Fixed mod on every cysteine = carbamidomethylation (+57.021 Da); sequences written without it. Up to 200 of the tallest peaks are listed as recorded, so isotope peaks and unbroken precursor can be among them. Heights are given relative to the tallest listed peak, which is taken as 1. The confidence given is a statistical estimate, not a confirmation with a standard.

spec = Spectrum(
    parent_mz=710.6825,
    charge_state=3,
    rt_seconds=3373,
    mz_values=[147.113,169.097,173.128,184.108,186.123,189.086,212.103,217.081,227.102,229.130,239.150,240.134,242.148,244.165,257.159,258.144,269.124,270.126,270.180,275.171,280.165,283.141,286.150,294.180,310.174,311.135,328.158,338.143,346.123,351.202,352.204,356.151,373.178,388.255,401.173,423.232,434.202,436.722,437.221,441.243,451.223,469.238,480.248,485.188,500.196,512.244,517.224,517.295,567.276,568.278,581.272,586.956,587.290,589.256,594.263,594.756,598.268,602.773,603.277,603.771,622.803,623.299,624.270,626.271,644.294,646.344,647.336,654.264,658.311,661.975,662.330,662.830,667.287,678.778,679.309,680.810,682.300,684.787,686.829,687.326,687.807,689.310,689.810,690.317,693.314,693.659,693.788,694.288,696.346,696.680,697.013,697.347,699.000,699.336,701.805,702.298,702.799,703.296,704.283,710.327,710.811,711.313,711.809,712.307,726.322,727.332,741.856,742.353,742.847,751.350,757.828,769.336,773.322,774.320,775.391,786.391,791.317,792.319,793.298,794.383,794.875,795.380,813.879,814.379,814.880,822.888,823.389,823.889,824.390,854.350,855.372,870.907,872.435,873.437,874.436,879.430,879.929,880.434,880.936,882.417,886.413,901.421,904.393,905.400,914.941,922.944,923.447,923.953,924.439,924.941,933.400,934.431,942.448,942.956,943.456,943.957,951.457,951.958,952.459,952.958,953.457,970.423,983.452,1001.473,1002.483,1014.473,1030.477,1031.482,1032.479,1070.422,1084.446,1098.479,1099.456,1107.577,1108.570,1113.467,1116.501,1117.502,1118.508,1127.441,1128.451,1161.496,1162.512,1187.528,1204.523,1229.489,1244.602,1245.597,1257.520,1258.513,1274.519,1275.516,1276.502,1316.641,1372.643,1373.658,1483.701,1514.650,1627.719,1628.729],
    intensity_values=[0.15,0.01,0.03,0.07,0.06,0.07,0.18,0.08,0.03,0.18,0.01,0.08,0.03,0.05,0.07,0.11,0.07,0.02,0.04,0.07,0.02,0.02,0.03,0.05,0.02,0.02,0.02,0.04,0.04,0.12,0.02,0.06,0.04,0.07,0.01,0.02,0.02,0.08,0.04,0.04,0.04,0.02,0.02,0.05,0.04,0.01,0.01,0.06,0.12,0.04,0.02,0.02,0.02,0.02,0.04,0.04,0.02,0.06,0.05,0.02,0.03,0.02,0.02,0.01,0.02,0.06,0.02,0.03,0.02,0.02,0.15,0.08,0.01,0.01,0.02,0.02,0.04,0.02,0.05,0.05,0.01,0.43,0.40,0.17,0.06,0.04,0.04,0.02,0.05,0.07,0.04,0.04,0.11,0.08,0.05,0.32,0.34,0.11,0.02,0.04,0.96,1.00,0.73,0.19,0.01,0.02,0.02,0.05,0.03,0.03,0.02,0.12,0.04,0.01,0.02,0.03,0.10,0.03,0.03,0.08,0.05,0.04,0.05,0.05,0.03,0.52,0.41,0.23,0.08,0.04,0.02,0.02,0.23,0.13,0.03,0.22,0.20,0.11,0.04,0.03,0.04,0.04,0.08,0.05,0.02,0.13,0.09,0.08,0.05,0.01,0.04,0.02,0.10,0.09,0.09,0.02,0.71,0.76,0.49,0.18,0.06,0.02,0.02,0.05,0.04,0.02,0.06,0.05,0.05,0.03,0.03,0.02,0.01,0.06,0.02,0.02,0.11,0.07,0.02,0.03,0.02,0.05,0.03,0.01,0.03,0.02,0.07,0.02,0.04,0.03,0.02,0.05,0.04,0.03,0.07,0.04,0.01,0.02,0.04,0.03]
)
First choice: [Carbamyl]-GKGSLGSQGAKDEPEEELQK
Match confidence: 95%
Modifications: carbamylation on the N-terminus | Theoretical neutral mass: 2129.0237 Da | Matched intensity: 45% | Protein match: Treacle protein (TCOF1, Q13428) | Neutral mass: 2129.026 Da | Stretches of unproven order: G1-K2, S7-Q8
Annotation:
* 147.113 = y1
* 186.123 = int KG
* 212.103 = b2-NH3
* 227.102 = int EP
* 229.130 = b2
* 242.148 = int LQ
* 257.159 = y2-H2O
* 258.144 = y2-NH3
* 269.124 = b3-NH3
* 270.126 = b3-NH3 iso1
* 275.171 = y2
* 286.150 = b3
* 356.151 = b4-NH3
* 373.178 = b4
* 388.255 = y3
* 436.722 = y7^2
* 437.221 = y7^2 iso1
* 469.238 = b5-NH3
* 485.188 = int EPEE
* 517.295 = y4
* 598.268 = int PEEEL
* 622.803 = y10^2
* 623.299 = y10^2 iso1
* 646.344 = y5
* 658.311 = y11^2
* 686.829 = y12^2
* 687.326 = y12^2 iso1
* 741.856 = y13-H2O^2
* 742.353 = y13-NH3^2
* 742.847 = y13-NH3^2 iso1
* 775.391 = y6
* 794.383 = y14^2
* 813.879 = y15-H2O^2
* 814.379 = y15-H2O^2 iso1
* 814.880 = y15-H2O^2 iso2
* 822.888 = y15^2
* 823.389 = y15^2 iso1
* 823.889 = y15^2 iso2
* 824.390 = y15^2 iso3
* 870.907 = y16-NH3^2
* 872.435 = y7
* 873.437 = y7 iso1
* 874.436 = y7 iso2
* 879.430 = y16^2
* 879.929 = y16^2 iso1
* 880.434 = y16^2 iso2
* 880.936 = y16^2 iso3
* 922.944 = y17^2
* 923.447 = y17^2 iso1
* 923.953 = y17^2 iso2
* 942.448 = y18-H2O^2
* 942.956 = y18-H2O^2 iso1
* 943.456 = y18-H2O^2 iso2
* 943.957 = y18-H2O^2 iso3
* 951.457 = y18^2
* 951.958 = y18^2 iso1
* 952.459 = y18^2 iso2
* 952.958 = y18^2 iso3
* 983.452 = y8-H2O
* 1001.473 = y8
* 1002.483 = y8 iso1
* 1098.479 = y9-H2O
* 1116.501 = y9
* 1117.502 = y9 iso1
* 1118.508 = y9 iso2
* 1244.602 = y10
* 1245.597 = y10 iso1
* 1372.643 = y12
* 1373.658 = y12 iso1
* 1483.701 = y13-NH3
* 1627.719 = y15-NH3
* 1628.729 = y15-NH3 iso1

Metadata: The sample under study is from Homo sapiens. Recorded for this sample: strain: LoVo. Proteins were digested with trypsin. Fragmentation technique: HCD.